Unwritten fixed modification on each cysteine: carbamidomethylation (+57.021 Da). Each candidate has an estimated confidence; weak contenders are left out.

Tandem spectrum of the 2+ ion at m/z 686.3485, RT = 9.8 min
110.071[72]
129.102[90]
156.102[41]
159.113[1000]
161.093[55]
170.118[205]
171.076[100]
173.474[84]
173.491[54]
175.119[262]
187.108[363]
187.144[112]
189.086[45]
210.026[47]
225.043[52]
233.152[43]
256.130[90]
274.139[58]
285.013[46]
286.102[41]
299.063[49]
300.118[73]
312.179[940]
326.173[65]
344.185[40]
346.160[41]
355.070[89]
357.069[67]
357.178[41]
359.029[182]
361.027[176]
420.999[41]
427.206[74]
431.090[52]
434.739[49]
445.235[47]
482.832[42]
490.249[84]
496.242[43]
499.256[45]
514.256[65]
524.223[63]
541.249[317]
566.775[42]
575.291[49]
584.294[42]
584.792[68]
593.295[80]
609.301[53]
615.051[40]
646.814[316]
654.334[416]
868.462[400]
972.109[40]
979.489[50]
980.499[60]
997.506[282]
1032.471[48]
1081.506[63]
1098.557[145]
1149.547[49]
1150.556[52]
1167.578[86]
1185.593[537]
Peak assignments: a2 (159.113) | y2 (312.179) | y9 (1185.593) | y5 (654.334) | y6 (868.462) | b2 (187.108) | y4 (541.249) | y7 (997.506) | y1 (175.119) | y8 (1098.557) | internal-ST-H2O (171.076) | b3-H2O (256.130) | y9-H2O (1167.578) | y7-H2O++ (490.249) | y9++ (593.295) | y3 (427.206) | immonium H (110.071) | internal-EK[hydroxyisobutyryl]-H2O (326.173) | y4-NH3 (524.223) | y7-H2O iso1 (980.499) | b3 (274.139) | internal-ST-CO (161.093) | y7-H2O (979.489) | y6++ (434.739) | internal-ST (189.086) | y7++ (499.256) | y9-H2O++ (584.294) | b4-H2O (357.178) | internal-EK[hydroxyisobutyryl] (344.185)
Candidates, best first:
  SVSTEK[hydroxyisobutyryl]INDHR [very likely]
Elemental formula: C56H94N18O22; Calculated mass: 1370.6790 Da; Matched intensity: 69%; Bonds covered: 9 of 10; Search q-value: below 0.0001; Source protein: Gamma-aminobutyric acid type B receptor subunit 1 (Gabbr1, Q9WV18); Species: Mus musculus; Observed mass: 1370.682 Da; Order not fixed by the main ion series: S1-V2

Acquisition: The analysed material came from Mus musculus. The protease used was trypsin. The peptide ions were fragmented by HCD; the mass spectrometer was Q Exactive Plus.